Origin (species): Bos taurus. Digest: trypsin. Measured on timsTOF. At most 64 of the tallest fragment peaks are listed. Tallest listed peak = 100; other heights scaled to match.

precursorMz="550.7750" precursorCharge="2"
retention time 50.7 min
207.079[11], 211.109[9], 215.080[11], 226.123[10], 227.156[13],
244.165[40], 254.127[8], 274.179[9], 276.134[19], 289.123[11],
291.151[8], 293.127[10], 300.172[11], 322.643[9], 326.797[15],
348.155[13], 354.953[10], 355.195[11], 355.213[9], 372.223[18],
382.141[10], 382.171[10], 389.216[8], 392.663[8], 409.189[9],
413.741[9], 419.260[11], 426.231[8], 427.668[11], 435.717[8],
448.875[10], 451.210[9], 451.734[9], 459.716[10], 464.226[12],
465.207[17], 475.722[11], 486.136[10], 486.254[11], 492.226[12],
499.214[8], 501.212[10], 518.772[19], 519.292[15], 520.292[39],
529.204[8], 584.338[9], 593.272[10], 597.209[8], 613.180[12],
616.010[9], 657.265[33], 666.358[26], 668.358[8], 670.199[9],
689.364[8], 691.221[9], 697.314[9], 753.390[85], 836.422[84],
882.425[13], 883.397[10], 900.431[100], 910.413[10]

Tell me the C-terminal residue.
Lysine, written K.

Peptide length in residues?
A total of 9 residues.

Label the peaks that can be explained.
[(244.165, "y2"), (348.155, "b3"), (355.195, "y3-NH3"), (372.223, "y3"), (382.141, "internal M(ox)SF"), (518.772, "p-CH4SO^2+"), (519.292, "y4"), (666.358, "y5"), (753.390, "y6"), (882.425, "y7-H2O"), (883.397, "y7-NH3"), (900.431, "y7")]

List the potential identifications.
SIM(ox)SFFQPK [almost certain, 99%]